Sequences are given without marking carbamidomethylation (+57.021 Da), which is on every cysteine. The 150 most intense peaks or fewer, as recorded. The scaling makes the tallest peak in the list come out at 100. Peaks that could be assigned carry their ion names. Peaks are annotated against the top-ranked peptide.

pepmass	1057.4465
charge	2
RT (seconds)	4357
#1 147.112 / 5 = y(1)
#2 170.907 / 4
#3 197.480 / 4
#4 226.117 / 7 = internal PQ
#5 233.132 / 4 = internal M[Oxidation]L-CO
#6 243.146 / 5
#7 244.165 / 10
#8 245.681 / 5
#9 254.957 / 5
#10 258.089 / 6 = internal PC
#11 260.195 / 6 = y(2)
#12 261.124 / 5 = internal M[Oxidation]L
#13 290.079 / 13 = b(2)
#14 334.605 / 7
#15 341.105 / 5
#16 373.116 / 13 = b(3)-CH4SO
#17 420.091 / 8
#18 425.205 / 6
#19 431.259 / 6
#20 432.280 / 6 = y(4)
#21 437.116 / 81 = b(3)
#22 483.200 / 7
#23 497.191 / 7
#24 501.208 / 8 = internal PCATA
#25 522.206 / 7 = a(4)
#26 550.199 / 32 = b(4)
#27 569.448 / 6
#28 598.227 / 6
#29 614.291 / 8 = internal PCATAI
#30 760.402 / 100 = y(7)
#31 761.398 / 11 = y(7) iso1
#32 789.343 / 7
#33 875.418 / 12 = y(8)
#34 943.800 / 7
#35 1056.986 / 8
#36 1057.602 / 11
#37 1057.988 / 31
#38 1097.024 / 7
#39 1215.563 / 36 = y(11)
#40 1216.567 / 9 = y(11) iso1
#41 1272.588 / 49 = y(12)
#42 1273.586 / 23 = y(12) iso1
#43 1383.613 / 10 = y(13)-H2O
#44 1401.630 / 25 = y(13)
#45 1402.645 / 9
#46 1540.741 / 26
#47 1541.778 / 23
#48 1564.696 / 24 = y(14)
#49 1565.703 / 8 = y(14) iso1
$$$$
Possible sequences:
#1 CEM[Oxidation]LYEGPQDDPCATAIK (0.99)
Mods: oxidation on M3
Molecular formula: C87H136N22O33S3
Calculated monoisotopic mass: 2112.8802 Da
Bond coverage: 11 of 17
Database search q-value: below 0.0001
Taxon: Mytilus edulis

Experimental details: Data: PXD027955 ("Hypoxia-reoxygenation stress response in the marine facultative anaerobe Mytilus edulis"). The sample under study is from Mytilus edulis. The peptides come from proteins digested with trypsin. The experiment used Q Exactive as its mass spectrometer.